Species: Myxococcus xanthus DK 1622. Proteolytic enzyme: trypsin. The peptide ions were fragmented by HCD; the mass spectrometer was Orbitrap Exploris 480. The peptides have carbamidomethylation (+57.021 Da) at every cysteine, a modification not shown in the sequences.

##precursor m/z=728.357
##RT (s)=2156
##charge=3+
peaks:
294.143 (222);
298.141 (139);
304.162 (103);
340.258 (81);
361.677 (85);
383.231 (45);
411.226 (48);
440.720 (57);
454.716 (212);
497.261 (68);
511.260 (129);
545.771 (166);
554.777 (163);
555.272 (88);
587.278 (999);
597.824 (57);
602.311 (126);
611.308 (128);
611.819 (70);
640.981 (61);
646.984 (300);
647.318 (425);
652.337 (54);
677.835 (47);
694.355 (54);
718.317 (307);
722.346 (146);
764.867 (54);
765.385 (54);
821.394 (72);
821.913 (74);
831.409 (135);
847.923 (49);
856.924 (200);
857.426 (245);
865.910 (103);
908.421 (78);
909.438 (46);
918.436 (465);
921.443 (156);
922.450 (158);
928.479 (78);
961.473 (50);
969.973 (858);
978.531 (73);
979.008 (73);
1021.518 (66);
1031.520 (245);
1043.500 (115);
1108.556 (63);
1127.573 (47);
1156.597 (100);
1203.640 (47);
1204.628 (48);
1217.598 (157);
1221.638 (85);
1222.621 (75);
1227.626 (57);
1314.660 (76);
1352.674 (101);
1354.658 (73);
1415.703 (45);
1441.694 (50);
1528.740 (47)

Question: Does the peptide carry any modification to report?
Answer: No, none.

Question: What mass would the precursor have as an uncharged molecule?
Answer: Applying (m/z − 1.00728) × 3 yields 2182.049 Da.

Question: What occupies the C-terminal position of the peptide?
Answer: Arginine, R.

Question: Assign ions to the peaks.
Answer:
m/z 304.16: y2
m/z 587.28: y5
m/z 294.14: y5^2+
m/z 718.32: y6
m/z 831.41: y7
m/z 918.44: y8
m/z 1031.52: y9
m/z 1217.60: y10
m/z 1354.66: y11
m/z 677.84: y11^2+
m/z 1441.69: y12
m/z 1528.74: y13
m/z 764.87: y13^2+
m/z 856.92: y15^2+
m/z 921.44: y16^2+
m/z 969.97: y17^2+
m/z 646.98: y17^3+
m/z 1352.67: b12
m/z 847.92: y15-H2O^2+
m/z 961.47: y17-NH3^2+
m/z 722.35: precursor-H2O^3+
m/z 298.14: int(PEA)
m/z 411.23: int(LPEA)
m/z 647.32: y17^3+ isotope
m/z 857.43: y15^2+ isotope

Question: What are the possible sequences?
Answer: MLPEALSSHWLSLMPGEER [99%]